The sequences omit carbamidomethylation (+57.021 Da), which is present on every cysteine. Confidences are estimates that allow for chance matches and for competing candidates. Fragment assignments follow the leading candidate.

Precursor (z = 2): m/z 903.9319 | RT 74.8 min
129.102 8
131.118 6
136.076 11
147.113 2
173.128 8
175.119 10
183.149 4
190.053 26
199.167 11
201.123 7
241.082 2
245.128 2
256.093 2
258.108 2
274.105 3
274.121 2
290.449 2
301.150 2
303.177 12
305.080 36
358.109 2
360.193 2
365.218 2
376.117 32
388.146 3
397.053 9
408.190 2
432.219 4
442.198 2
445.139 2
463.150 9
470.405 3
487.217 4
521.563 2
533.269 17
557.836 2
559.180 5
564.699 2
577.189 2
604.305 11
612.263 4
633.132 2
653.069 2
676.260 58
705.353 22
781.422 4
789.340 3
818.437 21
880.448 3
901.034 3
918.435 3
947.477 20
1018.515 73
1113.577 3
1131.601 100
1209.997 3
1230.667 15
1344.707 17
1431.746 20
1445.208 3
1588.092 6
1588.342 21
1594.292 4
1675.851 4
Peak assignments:
175.119: y1
190.053: b1
241.082: b2-CH4SO
256.093: int(DAS-H2O)
258.108: int(EQ)
274.105: int(DAS)
301.150: int(SNV)
303.177: y2
305.080: b2
358.109: b3-H2O
376.117: b3
388.146: int(DASN)
432.219: y3
445.139: b4-H2O
463.150: b4
533.269: y4
559.180: b5-H2O
577.189: b5
604.305: y5
612.263: b6-CH4SO
676.260: b6
705.353: y6
789.340: b7
818.437: y7
947.477: y8
1018.515: y9
1131.601: y10
1230.667: y11
1344.707: y12
1431.746: y13
Possible peptides:
  (ac)-M(ox)DASNVIAELTATEQR | 99%
Elemental formula: C73H123N21O30S
Calculated monoisotopic mass: 1805.8465 Da
Share of listed intensity explained: 78%
Bond coverage: 15 of 15
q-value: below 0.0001
Protein: Syntaxin-12, putative (G4LZ54)
Measured neutral mass: 1805.849 Da
Stretches of unproven order: none

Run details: The sample originates from Schistosoma mansoni. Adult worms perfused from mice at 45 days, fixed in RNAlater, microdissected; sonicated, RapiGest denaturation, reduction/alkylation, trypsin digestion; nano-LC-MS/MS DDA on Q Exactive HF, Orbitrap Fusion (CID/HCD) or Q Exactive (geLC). Conditions of this sample: material: esophageal fragment; time: adult, 45 days after mouse infection. The protease here was trypsin.